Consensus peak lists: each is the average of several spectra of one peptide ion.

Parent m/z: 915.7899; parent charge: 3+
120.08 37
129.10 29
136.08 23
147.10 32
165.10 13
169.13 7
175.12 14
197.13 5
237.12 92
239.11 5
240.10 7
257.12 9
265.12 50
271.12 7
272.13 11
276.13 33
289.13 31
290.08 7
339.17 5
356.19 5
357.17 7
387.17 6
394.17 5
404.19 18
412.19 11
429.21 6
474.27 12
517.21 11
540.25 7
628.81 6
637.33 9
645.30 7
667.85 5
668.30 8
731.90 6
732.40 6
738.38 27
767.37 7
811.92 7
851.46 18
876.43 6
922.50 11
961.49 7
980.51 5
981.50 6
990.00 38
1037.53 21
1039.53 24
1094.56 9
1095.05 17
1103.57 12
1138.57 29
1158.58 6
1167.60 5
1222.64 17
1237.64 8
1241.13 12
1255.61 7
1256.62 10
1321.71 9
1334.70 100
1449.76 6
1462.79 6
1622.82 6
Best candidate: TYFQQVGGLEC[Carbamidomethyl]KPVTGEITYGLER
Reliability: very strong
Calculated mass: 2744.3480 Da | Share of listed intensity explained: 79% | Cleavages seen: 19 of 23 | Protein match: Glycine--tRNA ligase alpha subunit (glyQ, P00960)
Assigned peaks:
- 175.12: y1
- 474.27: y4
- 637.33: y5
- 738.38: y6
- 851.46: y7
- 980.51: y8
- 1037.53: y9
- 1138.57: y10
- 1237.64: y11
- 1334.70: y12
- 667.85: y12 2+
- 1462.79: y13
- 731.90: y13 2+
- 1622.82: y14
- 811.92: y14 2+
- 876.43: y15 2+
- 961.49: y17 2+
- 990.00: y18 2+
- 1039.53: y19 2+
- 1103.57: y20 2+
- 1167.60: y21 2+
- 1241.13: y22 2+
- 265.12: b2
- 412.19: b3
- 540.25: b4
- 668.30: b5
- 767.37: b6
- 1094.56: y20-H2O 2+
- 1095.05: y20-NH3 2+
- 394.17: b3-H2O
- 237.12: a2
- 169.13: int(PV-CO)
- 197.13: int(PV)
- 257.12: int(QQ)
- 276.13: int(FQ)
- 289.13: int(C[Carbamidomethyl]K)
- 290.08: int(EC[Carbamidomethyl])
- 356.19: int(QQV)
- 357.17: int(GGLE)
- 404.19: int(FQQ)
- 120.08: F immonium
- 136.08: Y immonium
- 732.40: y13 2+ isotope
- 981.50: y8 isotope

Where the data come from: In terms of species, the sample is from Escherichia coli. The fragmentation method was HCD.